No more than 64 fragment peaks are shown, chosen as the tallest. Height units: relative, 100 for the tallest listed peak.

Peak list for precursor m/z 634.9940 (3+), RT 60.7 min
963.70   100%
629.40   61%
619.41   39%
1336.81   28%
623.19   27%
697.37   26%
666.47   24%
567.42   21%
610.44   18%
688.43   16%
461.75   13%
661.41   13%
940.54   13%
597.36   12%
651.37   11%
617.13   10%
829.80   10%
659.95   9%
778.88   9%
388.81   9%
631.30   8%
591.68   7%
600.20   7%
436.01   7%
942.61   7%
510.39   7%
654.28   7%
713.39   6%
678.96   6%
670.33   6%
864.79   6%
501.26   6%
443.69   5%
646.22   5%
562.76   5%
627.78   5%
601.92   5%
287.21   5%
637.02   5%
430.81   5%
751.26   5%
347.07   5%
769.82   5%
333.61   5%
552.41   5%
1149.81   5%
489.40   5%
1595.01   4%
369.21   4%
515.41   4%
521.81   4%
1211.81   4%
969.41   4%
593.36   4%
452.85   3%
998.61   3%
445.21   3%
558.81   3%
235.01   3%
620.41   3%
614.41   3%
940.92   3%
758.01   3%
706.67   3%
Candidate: IHASSGTTGQPTVVGYTAR
Confidence: very likely, 90%
Modified residues: none | Molecular formula: C81H131N25O28 | Monoisotopic mass: 1901.9595 Da | Mass error: +0.3 ppm | Cleavages seen: 8 of 18 | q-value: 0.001 | From protein: Phenylacetate-coenzyme A ligase (dnl_27470, A0A975GGN4) | Location: 87-105 | Taxon: Desulfonema limicola | Neutral mass: 1901.960 Da
What each peak is: 963.70 [y9] | 629.40 [prec-H2O 3+] | 619.41 [b13 2+] | 1336.81 [b14] | 697.37 [b15 2+] | 666.47 [y6] | 567.42 [y5] | 610.44 [b13-H2O 2+] | 688.43 [b15-H2O 2+] | 461.75 [b10-H2O 2+] | 940.54 [b10] | 597.36 [y18 3+] | 829.80 [b17 2+] | 659.95 [b14-H2O 2+] | 778.88 [b16 2+] | 510.39 [y4] | 654.28 [b7]

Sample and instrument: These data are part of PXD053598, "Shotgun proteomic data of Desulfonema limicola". The sample material stems from Desulfonema limicola str. Jadebusen. Cell pellets lysed in urea/thiourea buffer, reduced, alkylated, trypsin in-solution digest; 1 µg peptides on nanoRSLC trap plus 25 cm C18 column, 240-min gradient, captive spray ESI positive, amaZon speed ETD ion trap, top-20 MS/MS. The sample: strain: Jadebusen; material: cells; extract: whole-cell urea/thiourea lysate, tryptic in-solution digest (shotgun). Protease: trypsin. Tandem mass spectra were obtained on Bruker Daltonics amaZon series. Fragments were measured at unit resolution, so match them within 0.5 m/z.